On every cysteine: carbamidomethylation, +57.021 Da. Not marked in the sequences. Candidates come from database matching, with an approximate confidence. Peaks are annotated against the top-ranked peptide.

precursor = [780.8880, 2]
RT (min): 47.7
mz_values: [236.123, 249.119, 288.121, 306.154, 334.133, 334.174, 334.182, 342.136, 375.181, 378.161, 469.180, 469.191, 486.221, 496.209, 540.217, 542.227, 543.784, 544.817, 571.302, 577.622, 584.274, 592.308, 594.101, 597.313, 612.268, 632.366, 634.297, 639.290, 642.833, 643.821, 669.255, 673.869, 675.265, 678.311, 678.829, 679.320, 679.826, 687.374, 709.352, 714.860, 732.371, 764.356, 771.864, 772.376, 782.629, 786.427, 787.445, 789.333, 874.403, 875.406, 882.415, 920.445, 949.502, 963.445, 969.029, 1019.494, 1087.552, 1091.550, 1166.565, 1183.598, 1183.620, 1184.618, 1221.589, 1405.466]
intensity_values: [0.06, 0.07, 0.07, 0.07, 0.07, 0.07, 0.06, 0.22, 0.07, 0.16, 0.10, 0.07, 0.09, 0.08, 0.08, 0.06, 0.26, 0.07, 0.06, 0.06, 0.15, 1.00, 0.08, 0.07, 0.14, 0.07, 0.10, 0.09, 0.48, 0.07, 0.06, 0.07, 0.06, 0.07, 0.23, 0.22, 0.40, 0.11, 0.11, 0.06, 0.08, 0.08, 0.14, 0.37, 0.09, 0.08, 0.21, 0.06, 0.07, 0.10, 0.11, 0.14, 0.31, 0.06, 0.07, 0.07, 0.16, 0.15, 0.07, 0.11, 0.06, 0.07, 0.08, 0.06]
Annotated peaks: 249.119 a2 | 378.161 b3 | 543.784 y9++ | 584.274 a5 | 592.308 y10++ | 612.268 b5 | 642.833 y11++ | 687.374 y6 | 772.376 precursor-NH3++ | 874.403 b7 | 949.502 y8 | 1183.620 y10 | 1184.618 y10 13C
Top hit: FETPHYVVNVAER (more likely than not)
Precursor neutral mass: 1559.761 Da

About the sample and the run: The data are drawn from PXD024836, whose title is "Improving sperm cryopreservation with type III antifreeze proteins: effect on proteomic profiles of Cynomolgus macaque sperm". Sample conditions: organism: Macaca fascicularis; material: sperm. Proteins were subjected to digestion with trypsin. Spectra from timsTOF Pro.